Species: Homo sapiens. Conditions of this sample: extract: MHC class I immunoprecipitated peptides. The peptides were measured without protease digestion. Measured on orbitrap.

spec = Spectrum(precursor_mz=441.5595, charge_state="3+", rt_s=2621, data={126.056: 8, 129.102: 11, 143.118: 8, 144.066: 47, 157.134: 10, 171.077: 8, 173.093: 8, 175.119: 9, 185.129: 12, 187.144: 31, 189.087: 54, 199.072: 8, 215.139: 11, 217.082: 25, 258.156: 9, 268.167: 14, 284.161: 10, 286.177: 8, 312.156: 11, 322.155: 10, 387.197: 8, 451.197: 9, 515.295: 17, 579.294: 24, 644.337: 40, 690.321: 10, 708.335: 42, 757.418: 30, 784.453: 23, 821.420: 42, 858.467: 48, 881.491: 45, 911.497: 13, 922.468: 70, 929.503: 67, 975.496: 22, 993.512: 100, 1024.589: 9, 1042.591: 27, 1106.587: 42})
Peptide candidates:
* DTIATIEKEM[+15.9949]R [99%]
Chemical formula: C54H95N15O21S
Calculated mass: 1321.6548 Da
Error: +1.4 ppm
Bonds covered: 9 of 10
Source protein: Ubiquitin carboxyl-terminal hydrolase 4 (USP4, Q13107)
Precursor neutral mass: 1321.657 Da
Explained peaks:
int. IA-CO: 157.13
int. AT: 173.09
y1: 175.12
int. IA: 185.13
int. TI-CO: 187.14
a2: 189.09
b2-H2O: 199.07
int. TI: 215.14
b2: 217.08
y2-CH4SO: 258.16
int. TIA-H2O: 268.17
int. TIA: 286.18
b3-H2O: 312.16
y2: 322.16
y3-CH4SO: 387.20
y3: 451.20
y4-CH4SO: 515.30
y4: 579.29
y5-CH4SO: 644.34
y5-H2O: 690.32
y5: 708.34
y6-CH4SO: 757.42
y6: 821.42
y7-CH4SO: 858.47
y7: 922.47
y8-CH4SO: 929.50
y8-H2O: 975.50
y8: 993.51
y9-CH4SO: 1042.59
y9: 1106.59